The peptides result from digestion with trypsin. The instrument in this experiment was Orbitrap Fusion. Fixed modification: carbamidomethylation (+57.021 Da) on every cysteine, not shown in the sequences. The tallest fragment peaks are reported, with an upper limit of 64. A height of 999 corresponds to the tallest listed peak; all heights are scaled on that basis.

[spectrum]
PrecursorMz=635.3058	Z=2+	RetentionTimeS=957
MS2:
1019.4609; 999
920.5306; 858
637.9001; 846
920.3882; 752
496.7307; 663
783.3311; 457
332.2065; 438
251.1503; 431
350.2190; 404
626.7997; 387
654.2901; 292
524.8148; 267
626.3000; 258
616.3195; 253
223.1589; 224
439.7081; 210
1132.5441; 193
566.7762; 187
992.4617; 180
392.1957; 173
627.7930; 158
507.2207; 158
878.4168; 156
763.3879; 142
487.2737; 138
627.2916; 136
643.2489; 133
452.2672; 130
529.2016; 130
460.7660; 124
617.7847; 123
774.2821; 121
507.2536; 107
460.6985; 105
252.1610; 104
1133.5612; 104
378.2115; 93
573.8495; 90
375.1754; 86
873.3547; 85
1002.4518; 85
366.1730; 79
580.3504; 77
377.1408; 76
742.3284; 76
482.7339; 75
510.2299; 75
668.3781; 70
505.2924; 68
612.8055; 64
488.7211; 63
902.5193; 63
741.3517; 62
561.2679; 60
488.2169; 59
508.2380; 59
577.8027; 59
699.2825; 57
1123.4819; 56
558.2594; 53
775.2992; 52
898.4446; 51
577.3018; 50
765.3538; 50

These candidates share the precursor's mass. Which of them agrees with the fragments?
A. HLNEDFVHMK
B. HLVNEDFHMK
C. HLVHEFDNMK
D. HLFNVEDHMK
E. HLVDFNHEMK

C, which is HLVHEFDNMK. Matching the b and y ions to the spectrum gives 8 for A, 11 for B, 20 for C, 8 for D and 11 for E.

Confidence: almost certain, 99%
Assigned peaks:
1019.4609 → y8
920.3882 → y7
496.7307 → b8(2+)
783.3311 → y6
332.2065 → b3-H2O
251.1503 → b2
350.2190 → b3
626.7997 → precursor-NH3(2+)
654.2901 → y5
626.3000 → precursor-H2O(2+)
616.3195 → b5
223.1589 → a2
439.7081 → b7(2+)
1132.5441 → y9
566.7762 → y9(2+)
992.4617 → b8
392.1957 → y3
507.2207 → y4
878.4168 → b7
763.3879 → b6
487.2737 → b4
529.2016 → int. HEFD
460.6985 → y7(2+)
375.1754 → y3-NH3
510.2299 → y8(2+)
488.7211 → b8-NH3(2+) isotope
488.2169 → b8-NH3(2+)
1123.4819 → b9
558.2594 → y9-NH3(2+)